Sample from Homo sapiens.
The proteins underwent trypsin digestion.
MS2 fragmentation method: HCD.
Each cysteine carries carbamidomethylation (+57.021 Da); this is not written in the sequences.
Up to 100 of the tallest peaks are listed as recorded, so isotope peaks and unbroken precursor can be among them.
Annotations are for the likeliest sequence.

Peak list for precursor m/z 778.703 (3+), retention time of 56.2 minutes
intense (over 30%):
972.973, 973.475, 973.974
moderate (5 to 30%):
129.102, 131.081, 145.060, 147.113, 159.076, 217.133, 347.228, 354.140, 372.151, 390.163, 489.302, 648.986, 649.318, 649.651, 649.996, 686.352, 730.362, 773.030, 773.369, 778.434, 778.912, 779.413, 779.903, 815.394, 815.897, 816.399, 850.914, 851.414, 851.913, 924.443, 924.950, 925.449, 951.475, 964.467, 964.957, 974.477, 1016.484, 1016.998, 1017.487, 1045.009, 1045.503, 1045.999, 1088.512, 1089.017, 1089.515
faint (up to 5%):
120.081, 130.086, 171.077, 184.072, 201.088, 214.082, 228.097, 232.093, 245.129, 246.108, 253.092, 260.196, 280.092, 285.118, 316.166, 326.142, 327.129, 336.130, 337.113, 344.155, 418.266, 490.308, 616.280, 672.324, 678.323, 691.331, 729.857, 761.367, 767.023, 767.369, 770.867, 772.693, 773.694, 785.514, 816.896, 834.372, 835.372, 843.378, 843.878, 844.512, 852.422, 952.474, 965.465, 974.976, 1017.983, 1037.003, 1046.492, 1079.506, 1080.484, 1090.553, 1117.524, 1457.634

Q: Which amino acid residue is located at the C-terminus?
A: That is lysine (K).

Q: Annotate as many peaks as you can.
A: y1 +K = 147.113, y2 +L = 260.196, y3 +S = 347.228, y4 +A = 418.266, y5 +A = 489.302, y13++ = 686.352, y14++ +S = 729.857, y16++ +GN = 815.394, y17++ +A = 850.914, y18++ +F = 924.443, y19++ +P = 972.973, y20++ +S = 1016.484, y21++ +G = 1045.009, y22++ +S = 1088.512, b2 +TG = 159.076, b3 +S = 246.108, b5 +GS = 390.163, y1-H2O = 129.102, y1-NH3 = 130.086, y19-NH3++ = 964.467, y22-H2O++ = 1079.506, b3-H2O = 228.097, b4-H2O = 285.118, b5-H2O = 372.151, b7-H2O = 616.280, a2 = 131.081, precursor-H2O+++ = 772.693, precursor-NH3+++ = 773.030, internal GS = 145.060, internal SGS-H2O = 214.082, internal PF-CO = 217.133, internal SGS = 232.093, internal PF = 245.129, internal PFA = 316.166, immonium F = 120.081, y5 isotope = 490.308, y14++ isotope = 730.362, precursor-NH3+++ isotope = 773.369, y16++ isotope = 815.897, y16++ 2nd isotope = 816.399, y16++ 3rd isotope = 816.896, y17++ isotope = 851.414, y17++ 2nd isotope = 851.913, y17++ 3rd isotope = 852.422, y18++ isotope = 924.950, y18++ 2nd isotope = 925.449, y19++ isotope = 973.475, y19++ 2nd isotope = 973.974, y19++ 3rd isotope = 974.477, y21++ isotope = 1045.503, y21++ 2nd isotope = 1045.999, y21++ 3rd isotope = 1046.492, y22++ isotope = 1089.017, y22++ 2nd isotope = 1089.515

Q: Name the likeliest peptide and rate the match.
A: TGSGSPFAGNSPAREGEQDAASLK [confident]

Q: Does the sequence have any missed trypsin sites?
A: 1, after R14.